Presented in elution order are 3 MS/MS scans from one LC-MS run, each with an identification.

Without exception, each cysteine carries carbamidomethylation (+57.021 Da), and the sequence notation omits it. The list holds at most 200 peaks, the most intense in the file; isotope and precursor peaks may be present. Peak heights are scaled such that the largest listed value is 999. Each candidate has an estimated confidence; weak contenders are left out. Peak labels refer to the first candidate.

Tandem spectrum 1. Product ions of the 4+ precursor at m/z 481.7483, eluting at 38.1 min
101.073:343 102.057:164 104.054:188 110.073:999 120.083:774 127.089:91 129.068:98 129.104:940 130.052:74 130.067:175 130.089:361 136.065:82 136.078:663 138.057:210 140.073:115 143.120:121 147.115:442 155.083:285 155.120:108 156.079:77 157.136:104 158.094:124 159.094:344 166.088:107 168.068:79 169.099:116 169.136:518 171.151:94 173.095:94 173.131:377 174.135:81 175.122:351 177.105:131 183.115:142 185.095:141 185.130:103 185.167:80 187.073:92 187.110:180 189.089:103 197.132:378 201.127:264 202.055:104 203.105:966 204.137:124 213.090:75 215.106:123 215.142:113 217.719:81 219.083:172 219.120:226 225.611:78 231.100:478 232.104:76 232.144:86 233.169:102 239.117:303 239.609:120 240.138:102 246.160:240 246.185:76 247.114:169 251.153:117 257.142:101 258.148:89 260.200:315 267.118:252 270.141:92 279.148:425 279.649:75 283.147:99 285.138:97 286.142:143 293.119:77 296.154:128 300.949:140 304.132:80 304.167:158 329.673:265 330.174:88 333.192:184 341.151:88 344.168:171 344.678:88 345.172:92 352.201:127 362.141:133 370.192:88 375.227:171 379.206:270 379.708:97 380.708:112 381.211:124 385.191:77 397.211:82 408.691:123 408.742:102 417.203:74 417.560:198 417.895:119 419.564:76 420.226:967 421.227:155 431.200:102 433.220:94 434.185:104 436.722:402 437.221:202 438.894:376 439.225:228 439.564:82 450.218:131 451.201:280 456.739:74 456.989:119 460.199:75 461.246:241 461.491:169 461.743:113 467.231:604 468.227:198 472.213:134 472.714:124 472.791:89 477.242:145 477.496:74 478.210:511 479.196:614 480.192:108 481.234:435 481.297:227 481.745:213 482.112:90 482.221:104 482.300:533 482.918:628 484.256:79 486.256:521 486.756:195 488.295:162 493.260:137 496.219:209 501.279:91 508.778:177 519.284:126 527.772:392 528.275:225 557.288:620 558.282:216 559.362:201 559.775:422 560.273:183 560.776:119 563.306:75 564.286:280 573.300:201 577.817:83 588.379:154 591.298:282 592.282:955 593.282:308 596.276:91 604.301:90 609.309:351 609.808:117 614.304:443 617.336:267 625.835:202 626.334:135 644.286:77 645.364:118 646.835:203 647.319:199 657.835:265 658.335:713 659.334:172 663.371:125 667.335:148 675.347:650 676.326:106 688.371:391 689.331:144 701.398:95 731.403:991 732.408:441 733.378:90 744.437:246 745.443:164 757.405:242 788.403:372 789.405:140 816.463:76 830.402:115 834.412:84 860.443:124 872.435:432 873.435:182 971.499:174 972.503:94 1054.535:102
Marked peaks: 175.12 (y1 +R) | 232.14 (y2 +G) | 333.19 (y3 +T) | 420.23 (y4 +S) | 557.29 (y5 +H) | 279.15 (y5^2) | 658.34 (y6 +T) | 329.67 (y6^2) | 757.41 (y7 +V) | 379.21 (y7^2) | 872.44 (y8 +D) | 436.72 (y8^2) | 971.50 (y9 +V) | 486.26 (y9^2) | 559.78 (y10^2 +M(ox)) | 657.84 (y12^2 +PV) | 438.89 (y12^3) | 496.22 (b4) | 609.31 (b5 +L) | 158.09 (y1-17) | 270.14 (y5-18^2) | 527.77 (y10-64^2) | 625.84 (y12-64^2) | 341.15 (b3-18) | 478.21 (b4-18) | 479.20 (b4-17) | 239.61 (b4-18^2) | 591.30 (b5-18) | 592.28 (b5-17) | 296.15 (b5-18^2) | 689.33 (b6-17) | 344.68 (b6-18^2) | 788.40 (b7-17) | 468.23 (b8-17^2) | 101.07 (a1) | 477.24 (precursor-17^4) | 344.17 (internal PVM(ox)) | 352.20 (internal THL) | 362.14 (internal M(ox)VD) | 102.06 (imm E) | 104.05 (imm M) | 110.07 (imm H) | 279.65 (y5^2 isotope) | 330.17 (y6^2 isotope) | 379.71 (y7^2 isotope) | 421.23 (y4 isotope) | 437.22 (y8^2 isotope) | 439.23 (y12^3 isotope) | 477.50 (precursor-17^4 isotope) | 486.76 (y9^2 isotope) | 528.28 (y10-64^2 isotope) | 560.27 (y10^2 isotope) | 560.78 (y10^2 2nd isotope) | 593.28 (b5-17 isotope) | 626.33 (y12-64^2 isotope) | 659.33 (y6 isotope) | 789.41 (b7-17 isotope) | 873.44 (y8 isotope) | 972.50 (y9 isotope)
Likeliest peptide: QETHLPVM(ox)VDVTHSTGR selected as M+1
How sure: 99%
Theoretical neutral mass: 1921.9316 Da | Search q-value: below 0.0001 | Stretches of unproven order: Q1-H4, P6-V7

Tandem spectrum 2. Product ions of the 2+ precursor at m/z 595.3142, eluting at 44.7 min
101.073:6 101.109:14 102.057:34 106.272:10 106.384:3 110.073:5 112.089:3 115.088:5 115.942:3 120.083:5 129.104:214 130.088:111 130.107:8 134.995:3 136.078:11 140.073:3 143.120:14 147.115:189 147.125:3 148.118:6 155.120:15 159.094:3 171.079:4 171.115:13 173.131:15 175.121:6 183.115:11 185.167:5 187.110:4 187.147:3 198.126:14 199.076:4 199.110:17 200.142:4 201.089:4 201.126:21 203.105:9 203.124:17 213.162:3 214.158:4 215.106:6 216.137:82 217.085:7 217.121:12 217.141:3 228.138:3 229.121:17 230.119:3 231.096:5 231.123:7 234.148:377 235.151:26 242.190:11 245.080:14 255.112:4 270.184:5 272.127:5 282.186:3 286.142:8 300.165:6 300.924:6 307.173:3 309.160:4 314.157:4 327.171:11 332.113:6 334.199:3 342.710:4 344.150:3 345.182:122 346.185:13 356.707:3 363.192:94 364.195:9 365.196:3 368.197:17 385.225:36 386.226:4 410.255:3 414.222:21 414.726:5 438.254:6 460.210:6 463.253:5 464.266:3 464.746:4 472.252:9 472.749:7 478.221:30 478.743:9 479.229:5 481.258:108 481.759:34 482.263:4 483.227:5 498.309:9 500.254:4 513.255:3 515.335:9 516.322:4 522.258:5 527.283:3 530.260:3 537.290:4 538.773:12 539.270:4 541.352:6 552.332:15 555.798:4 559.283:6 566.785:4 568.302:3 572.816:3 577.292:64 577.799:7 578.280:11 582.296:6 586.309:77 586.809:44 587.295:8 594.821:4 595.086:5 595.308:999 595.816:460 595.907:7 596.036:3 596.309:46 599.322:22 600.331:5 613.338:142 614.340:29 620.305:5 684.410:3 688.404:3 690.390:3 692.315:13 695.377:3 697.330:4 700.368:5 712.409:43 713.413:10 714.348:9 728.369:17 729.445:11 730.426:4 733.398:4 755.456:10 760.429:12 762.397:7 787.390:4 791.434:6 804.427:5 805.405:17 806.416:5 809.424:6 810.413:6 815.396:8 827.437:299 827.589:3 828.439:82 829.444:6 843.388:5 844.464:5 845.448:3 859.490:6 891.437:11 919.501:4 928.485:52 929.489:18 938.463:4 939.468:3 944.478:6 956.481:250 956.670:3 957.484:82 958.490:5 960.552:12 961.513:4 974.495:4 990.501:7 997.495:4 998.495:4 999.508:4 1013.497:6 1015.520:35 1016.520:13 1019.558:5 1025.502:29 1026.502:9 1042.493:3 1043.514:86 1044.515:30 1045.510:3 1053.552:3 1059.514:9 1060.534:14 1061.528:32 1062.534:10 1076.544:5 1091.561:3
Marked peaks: 147.12 (y1 +K) | 234.15 (y2 +S) | 363.19 (y3 +E) | 478.22 (y4 +D) | 577.29 (y5 +V) | 692.32 (y6 +D) | 805.41 (y7 +L) | 961.51 (y8 +R) | 481.26 (y8^2) | 1076.54 (y9 +D) | 538.77 (y9^2) | 229.12 (b2 +ID) | 385.23 (b3 +R) | 498.31 (b4 +L) | 613.34 (b5 +D) | 307.17 (b5^2) | 712.41 (b6 +V) | 356.71 (b6^2) | 827.44 (b7 +D) | 414.22 (b7^2) | 956.48 (b8 +E) | 478.74 (b8^2) | 1043.51 (b9 +S) | 522.26 (b9^2) | 129.10 (y1-18) | 130.09 (y1-17) | 216.14 (y2-18) | 217.12 (y2-17) | 345.18 (y3-18) | 460.21 (y4-18) | 559.28 (y5-18) | 787.39 (y7-18) | 944.48 (y8-17) | 472.25 (y8-18^2) | 1059.51 (y9-17) | 530.26 (y9-17^2) | 368.20 (b3-17) | 695.38 (b6-17) | 809.42 (b7-18) | 810.41 (b7-17) | 938.46 (b8-18) | 1025.50 (b9-18) | 513.26 (b9-18^2) | 201.13 (a2) | 684.41 (a6) | 928.49 (a8) | 1015.52 (a9) | 586.31 (precursor-18^2) | 187.11 (internal DV-28) | 199.08 (internal ES-18) | 215.11 (internal DV) | 217.09 (internal ES) | 245.08 (internal DE) | 332.11 (internal DES) | 344.15 (internal VDE) | 500.25 (internal DRLD) | 101.11 (imm K) | 102.06 (imm E) | 112.09 (imm R-17) | 130.11 (y1-18 isotope) | 148.12 (y1 isotope) | 217.14 (y2-18 isotope) | 235.15 (y2 isotope) | 346.19 (y3-18 isotope) | 364.20 (y3 isotope) | 365.20 (y3 2nd isotope) | 386.23 (b3 isotope) | 414.73 (b7^2 isotope) | 479.23 (y4 isotope) | 481.76 (y8^2 isotope) | 482.26 (y8^2 2nd isotope) | 539.27 (y9^2 isotope) | 586.81 (precursor-18^2 isotope) | 614.34 (b5 isotope) | 713.41 (b6 isotope) | 828.44 (b7 isotope) | 829.44 (b7 2nd isotope) | 929.49 (a8 isotope) | 939.47 (b8-18 isotope) | 957.48 (b8 isotope) | 958.49 (b8 2nd isotope) | 1016.52 (a9 isotope) | 1026.50 (b9-18 isotope) | 1044.52 (b9 isotope) | 1045.51 (b9 2nd isotope)
Likeliest peptide: IDRLDVDESK
How sure: 99%
Theoretical neutral mass: 1188.5986 Da | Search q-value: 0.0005 | Cleavage: one end was not made by the enzyme | Stretches of unproven order: none

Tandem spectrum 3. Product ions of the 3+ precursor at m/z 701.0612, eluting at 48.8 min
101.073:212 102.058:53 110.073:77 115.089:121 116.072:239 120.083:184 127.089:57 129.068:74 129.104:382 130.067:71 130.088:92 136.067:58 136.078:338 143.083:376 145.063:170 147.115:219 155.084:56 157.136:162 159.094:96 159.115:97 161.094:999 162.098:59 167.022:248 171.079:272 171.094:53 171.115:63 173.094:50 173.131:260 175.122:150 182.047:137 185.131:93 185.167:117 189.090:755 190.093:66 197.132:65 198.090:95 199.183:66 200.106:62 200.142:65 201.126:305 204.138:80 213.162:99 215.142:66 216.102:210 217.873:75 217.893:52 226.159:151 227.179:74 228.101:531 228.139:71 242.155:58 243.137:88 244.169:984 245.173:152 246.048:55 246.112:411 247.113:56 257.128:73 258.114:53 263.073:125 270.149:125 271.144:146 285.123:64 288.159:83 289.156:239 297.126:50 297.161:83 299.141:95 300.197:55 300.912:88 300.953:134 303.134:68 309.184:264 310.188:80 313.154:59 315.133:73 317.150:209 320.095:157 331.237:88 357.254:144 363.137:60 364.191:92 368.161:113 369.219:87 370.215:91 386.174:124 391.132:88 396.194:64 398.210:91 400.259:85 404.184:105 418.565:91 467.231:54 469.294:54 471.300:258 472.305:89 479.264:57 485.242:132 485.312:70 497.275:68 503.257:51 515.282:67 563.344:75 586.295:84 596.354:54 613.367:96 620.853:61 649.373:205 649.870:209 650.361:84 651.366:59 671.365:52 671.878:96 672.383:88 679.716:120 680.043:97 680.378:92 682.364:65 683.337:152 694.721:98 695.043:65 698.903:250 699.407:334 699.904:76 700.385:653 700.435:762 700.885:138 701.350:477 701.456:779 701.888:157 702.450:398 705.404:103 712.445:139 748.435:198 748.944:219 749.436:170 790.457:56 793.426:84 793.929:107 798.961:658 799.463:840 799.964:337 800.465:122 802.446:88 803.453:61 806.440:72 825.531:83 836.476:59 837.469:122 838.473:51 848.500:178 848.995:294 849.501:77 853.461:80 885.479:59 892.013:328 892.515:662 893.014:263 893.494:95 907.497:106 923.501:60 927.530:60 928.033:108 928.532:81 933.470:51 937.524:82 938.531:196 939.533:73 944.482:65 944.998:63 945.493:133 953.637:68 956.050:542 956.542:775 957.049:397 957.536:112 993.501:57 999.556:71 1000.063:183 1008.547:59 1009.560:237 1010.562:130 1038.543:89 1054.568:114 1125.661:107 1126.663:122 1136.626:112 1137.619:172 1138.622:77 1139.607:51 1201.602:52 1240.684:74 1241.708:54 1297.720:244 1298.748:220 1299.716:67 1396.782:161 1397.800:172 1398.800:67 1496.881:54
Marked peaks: 147.12 (y1 +K) | 244.17 (y2 +P) | 357.25 (y3 +L) | 485.31 (y4 +Q) | 712.45 (y6 +VQ) | 825.53 (y7 +I) | 953.64 (y8 +K) | 563.34 (y10^2 +GD) | 620.85 (y11^2 +D) | 1297.72 (y12 +G) | 649.37 (y12^2) | 698.90 (y13^2 +V) | 748.44 (y14^2 +V) | 798.96 (y15^2 +T) | 848.50 (y16^2 +V) | 892.01 (y17^2 +S) | 927.53 (y18^2 +A) | 956.05 (y19^2 +G) | 999.56 (y20^2 +S) | 189.09 (b2 +TS) | 246.11 (b3 +G) | 317.15 (b4 +A) | 404.18 (b5 +S) | 503.26 (b6 +V) | 802.45 (b9 +TVV) | 129.10 (y1-18) | 130.09 (y1-17) | 226.16 (y2-18) | 596.35 (y5-17) | 790.46 (y15-17^2) | 171.08 (b2-18) | 228.10 (b3-18) | 299.14 (b4-18) | 386.17 (b5-18) | 485.24 (b6-18) | 586.30 (b7-18) | 161.09 (a2) | 289.16 (a4) | 694.72 (precursor-17^3) | 198.09 (internal SGA-18) | 216.10 (internal SGA) | 270.15 (internal SVT-18) | 288.16 (internal SVT) | 300.20 (internal VTV) | 303.13 (internal SGAS) | 370.22 (internal QQL) | 101.07 (imm Q) | 162.10 (a2 isotope) | 190.09 (b2 isotope) | 245.17 (y2 isotope) | 247.11 (b3 isotope) | 649.87 (y12^2 isotope) | 699.41 (y13^2 isotope) | 699.90 (y13^2 2nd isotope) | 799.46 (y15^2 isotope) | 799.96 (y15^2 2nd isotope) | 800.47 (y15^2 3rd isotope) | 803.45 (b9 isotope) | 849.00 (y16^2 isotope) | 849.50 (y16^2 2nd isotope) | 892.52 (y17^2 isotope) | 893.01 (y17^2 2nd isotope) | 928.03 (y18^2 isotope) | 928.53 (y18^2 2nd isotope) | 1000.06 (y20^2 isotope)
Likeliest peptide: TSGASVTVVGDGDKIVQQLPK selected as M+2
How sure: 99%
Theoretical neutral mass: 2098.1270 Da | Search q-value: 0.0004 | Stretches of unproven order: G12-D13, V16-Q17

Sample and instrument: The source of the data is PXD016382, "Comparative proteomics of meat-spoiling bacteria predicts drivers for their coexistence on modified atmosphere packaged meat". Experimental condition: material: bacterial cells; medium: meat simulation medium; time: exponential growth phase. Digestion protease: trypsin. Mass spectrometer Q Exactive HF-X, fragmentation HCD.